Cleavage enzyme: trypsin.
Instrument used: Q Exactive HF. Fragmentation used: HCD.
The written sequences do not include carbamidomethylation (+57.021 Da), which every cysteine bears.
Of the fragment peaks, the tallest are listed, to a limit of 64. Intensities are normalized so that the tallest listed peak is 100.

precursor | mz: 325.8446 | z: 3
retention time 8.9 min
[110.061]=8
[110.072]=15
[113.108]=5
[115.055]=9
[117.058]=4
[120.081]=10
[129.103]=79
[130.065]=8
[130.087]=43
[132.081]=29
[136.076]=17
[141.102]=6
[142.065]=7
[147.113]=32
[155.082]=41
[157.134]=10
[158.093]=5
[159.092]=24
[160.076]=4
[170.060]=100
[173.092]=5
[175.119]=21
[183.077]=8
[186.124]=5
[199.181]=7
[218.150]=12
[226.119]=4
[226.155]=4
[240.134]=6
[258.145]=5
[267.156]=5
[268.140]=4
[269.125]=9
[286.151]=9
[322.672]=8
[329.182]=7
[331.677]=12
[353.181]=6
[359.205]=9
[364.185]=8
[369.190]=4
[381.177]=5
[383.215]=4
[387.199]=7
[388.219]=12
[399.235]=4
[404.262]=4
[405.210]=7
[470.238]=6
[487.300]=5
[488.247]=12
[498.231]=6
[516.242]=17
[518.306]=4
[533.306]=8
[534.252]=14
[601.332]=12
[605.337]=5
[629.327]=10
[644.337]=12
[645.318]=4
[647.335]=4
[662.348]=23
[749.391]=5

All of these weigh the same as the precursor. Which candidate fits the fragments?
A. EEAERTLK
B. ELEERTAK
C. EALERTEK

Choose C, EALERTEK.

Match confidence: 90%
Fragment annotation: 129.103 y1-H2O+, 130.087 y1-NH3+, 147.113 y1+, 173.092 a2+, 183.077 b2-H2O+, 258.145 y2-H2O+, 267.156 y4++, 322.672 y5-H2O++, 331.677 y5++, 369.190 int. ERT-H2O, 387.199 int. ERT, 388.219 y6++, 399.235 int. LER, 516.242 int. ERTE, 533.306 y4+, 644.337 y5-H2O+, 645.318 y5-NH3+, 662.348 y5+